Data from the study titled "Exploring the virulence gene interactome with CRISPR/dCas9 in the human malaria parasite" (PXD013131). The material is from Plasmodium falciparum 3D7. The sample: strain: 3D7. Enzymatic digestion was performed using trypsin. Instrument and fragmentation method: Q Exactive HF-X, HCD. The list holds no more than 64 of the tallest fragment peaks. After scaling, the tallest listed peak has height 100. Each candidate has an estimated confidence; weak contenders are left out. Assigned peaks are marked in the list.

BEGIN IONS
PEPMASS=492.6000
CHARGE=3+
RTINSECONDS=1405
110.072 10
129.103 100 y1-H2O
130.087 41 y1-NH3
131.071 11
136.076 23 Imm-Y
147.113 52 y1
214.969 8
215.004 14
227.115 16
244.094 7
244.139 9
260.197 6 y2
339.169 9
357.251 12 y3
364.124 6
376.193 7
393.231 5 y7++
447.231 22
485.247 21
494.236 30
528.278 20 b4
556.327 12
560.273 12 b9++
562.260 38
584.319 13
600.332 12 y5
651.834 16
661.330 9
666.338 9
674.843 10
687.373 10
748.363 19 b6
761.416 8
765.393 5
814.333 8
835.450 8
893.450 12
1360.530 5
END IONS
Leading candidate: IREEYGKDQPLK, probability 0.99
Molecular formula: C65H106N18O21 | Theoretical neutral mass: 1474.7780 Da | Error: +0.1 ppm | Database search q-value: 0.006 | From protein: Adenosylhomocysteinase (PFE1050w, P50250) | Neutral mass: 1474.778 Da | Residues whose order the peaks leave open: I1-E4, D8-Q9